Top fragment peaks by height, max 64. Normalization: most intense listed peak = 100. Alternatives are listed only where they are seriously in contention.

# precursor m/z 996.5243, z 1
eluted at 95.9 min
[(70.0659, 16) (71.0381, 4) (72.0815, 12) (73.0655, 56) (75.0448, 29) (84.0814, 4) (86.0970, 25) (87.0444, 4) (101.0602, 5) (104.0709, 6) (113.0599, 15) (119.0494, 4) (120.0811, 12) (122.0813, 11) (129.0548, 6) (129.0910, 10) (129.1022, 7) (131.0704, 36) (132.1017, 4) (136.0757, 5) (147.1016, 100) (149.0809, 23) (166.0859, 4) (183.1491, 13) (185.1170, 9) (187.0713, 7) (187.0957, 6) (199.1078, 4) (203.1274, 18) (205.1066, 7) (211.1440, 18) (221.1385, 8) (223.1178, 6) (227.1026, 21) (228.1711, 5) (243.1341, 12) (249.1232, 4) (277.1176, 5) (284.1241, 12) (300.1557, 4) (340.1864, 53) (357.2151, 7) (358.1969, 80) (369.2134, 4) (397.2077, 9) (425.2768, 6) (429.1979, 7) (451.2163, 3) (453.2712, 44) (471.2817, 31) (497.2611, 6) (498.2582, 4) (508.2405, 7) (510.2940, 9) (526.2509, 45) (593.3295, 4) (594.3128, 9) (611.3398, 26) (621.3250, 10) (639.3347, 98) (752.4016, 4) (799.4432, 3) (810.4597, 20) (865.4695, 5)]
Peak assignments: 132.10 y1, 358.20 y3, 471.28 y4, 810.46 y7, 187.07 b2, 284.12 b3, 397.21 b4, 526.25 b5, 639.33 b6, 243.13 y2-H2O, 340.19 y3-H2O, 453.27 y4-H2O, 508.24 b5-H2O, 621.33 b6-H2O, 369.21 a4, 498.26 a5, 611.34 a6, 70.07 imm P, 86.10 imm L/I
Plausible peptides:
* GEPLELPEL: very strong, 99%
Precursor error: -0.5 ppm
Explained intensity: 48%
Bonds covered: 6 of 8
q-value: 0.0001
Source protein: Condensin complex subunit 2 (NCAPH, Q15003)
Position in protein: 286-294

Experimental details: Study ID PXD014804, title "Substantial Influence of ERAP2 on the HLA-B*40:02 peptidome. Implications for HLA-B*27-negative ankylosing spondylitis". The sample comes from Homo sapiens. Recorded for this sample: strain: HMy2.C1R transfected with HLA-B*40:02; material: B lymphoblastoid cells; extract: HLA class I-bound peptides (W6/32 immunoaffinity, acid elution). Was there a digestion step? No, the peptides were measured without protease treatment. Data were collected with HCD fragmentation on Q Exactive.